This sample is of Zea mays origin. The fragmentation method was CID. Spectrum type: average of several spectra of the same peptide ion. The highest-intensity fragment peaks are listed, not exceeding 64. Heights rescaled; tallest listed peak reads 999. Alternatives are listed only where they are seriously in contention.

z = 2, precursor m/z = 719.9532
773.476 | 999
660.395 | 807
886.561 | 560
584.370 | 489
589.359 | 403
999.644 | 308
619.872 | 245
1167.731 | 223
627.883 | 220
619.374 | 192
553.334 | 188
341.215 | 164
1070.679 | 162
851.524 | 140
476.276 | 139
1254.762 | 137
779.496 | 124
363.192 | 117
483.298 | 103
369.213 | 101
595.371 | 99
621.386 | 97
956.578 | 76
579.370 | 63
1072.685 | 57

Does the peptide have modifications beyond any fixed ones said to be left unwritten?
No, none to report.

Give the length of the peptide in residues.
Residues: 14.

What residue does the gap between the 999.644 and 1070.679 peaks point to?
Gap of 71.035 observed, consistent with residue mass 71.037 for alanine (A).

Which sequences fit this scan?
1. LASPALLLALLSTR, confident, 99%

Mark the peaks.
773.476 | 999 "y7"
660.395 | 807 "y6"
886.561 | 560 "y8"
584.370 | 489 "y11²⁺"
589.359 | 403 "y5"
999.644 | 308 "y9"
619.872 | 245 "y12-NH3²⁺+i"
1167.731 | 223 "y11"
627.883 | 220 "y12²⁺"
619.374 | 192 "y12-NH3²⁺"
553.334 | 188 "n/a"
341.215 | 164 "a4"
1070.679 | 162 "y10"
851.524 | 140 "n/a"
476.276 | 139 "y4"
1254.762 | 137 "y12"
779.496 | 124 "b8"
363.192 | 117 "y3"
483.298 | 103 "n/a"
369.213 | 101 "b4"
595.371 | 99 "n/a"
621.386 | 97 "n/a"
956.578 | 76 "n/a"
579.370 | 63 "int. PALLLA"
1072.685 | 57 "n/a"

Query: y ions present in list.
y3, y4, y5, y6, y7, y8, y9, y10, y11 and y12.